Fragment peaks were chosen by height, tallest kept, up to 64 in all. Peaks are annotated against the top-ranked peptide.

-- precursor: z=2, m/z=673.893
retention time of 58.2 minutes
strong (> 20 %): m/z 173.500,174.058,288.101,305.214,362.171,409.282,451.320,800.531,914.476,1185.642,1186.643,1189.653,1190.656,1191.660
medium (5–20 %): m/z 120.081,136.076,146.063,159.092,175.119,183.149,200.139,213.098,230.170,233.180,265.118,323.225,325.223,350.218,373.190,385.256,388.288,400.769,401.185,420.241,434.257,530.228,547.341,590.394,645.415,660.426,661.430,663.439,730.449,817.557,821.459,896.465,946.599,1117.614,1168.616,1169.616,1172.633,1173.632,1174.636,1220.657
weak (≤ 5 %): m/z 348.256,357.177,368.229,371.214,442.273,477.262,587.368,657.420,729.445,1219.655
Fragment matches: y1 (451.32), y4 (817.56), y4²⁺ (409.28), y5 (946.60), y7²⁺ (587.37), b1 (174.06), b2 (288.10), b3 (401.19), b4 (530.23), b7 (896.47), y2-NH3 (590.39), y4-NH3 (800.53), y4-NH3²⁺ (400.77), a1 (146.06), a3 (373.19), internal NLE (357.18), whole tag (305.21)
Best hit: [Acetyl]-MNLEPLRK[TMTpro]
Estimated probability: 0.95
Modified residues: acetylation on the N-terminus and a TMTpro tag on K8 | Chemical formula: C53[13C]7H104N14[15N]2O16S | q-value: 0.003 | Protein match: CDC16 cell division cycle 16 homolog (S. cerevisiae) (Cdc16, Q4V884) | Residues: 1-8 | Taxon: Rattus norvegicus | Precursor neutral mass: 1345.771 Da | Order not fixed by the main ion series: P5-R7

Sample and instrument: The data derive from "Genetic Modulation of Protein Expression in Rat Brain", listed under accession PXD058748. The sample originates from Rattus norvegicus. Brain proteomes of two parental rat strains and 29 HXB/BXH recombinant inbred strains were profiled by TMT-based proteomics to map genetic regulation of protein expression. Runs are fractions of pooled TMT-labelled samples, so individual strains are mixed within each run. Sample conditions: material: whole brain. The proteins had been digested by trypsin. These are HCD spectra acquired on Orbitrap Fusion.